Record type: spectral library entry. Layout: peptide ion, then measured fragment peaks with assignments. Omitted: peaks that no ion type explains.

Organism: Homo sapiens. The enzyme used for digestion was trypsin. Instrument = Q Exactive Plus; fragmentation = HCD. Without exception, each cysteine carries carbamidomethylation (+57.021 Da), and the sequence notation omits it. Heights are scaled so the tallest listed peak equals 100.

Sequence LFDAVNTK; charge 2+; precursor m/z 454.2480
-----
- 120.081=88% "Imm-F"
- 129.102=24% "y1-H2O"
- 130.087=4% "y1-NH3"
- 147.113=6% "y1"
- 187.072=8% "internal-DA"
- 216.100=7% "internal-NT"
- 233.165=76% "a2"
- 248.161=10% "y2"
- 261.160=12% "b2"
- 286.139=8% "internal-DAV"
- 334.139=4% "internal-FDA"
- 345.178=10% "y3-NH3"
- 362.205=19% "y3"
- 376.185=4% "b3"
- 461.272=13% "y4"
- 532.308=20% "y5"
- 629.329=6% "y6-H2O"
- 647.335=100% "y6"
- 776.398=5% "y7-H2O"
- 794.404=59% "y7"
-----
Reliability: high

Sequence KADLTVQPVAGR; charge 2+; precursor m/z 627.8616
-----
- 175.119=38% "y1"
- 200.139=31% "b2"
- 201.124=15% "internal-TV"
- 297.154=15% "b3-H2O"
- 315.167=25% "b3"
- 400.255=17% "a4"
- 428.254=26% "b4"
- 499.301=76% "y5"
- 618.851=23% "p-H2O²⁺"
- 619.352=47% "p-NH3²⁺"
- 726.424=68% "y7"
- 756.428=20% "b7"
- 827.476=100% "y8"
- 940.569=38% "y9"
- 1055.592=72% "y10"
- 1126.628=78% "y11"
-----
Reliability: high

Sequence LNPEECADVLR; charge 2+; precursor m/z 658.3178
-----
- 175.118=17% "y1"
- 228.134=22% "b2"
- 356.146=23% "internal-PEE"
- 544.755=100% "y9²⁺"
- 862.409=35% "y7"
- 991.451=23% "y8"
- 1088.506=60% "y9"
-----
Reliability: high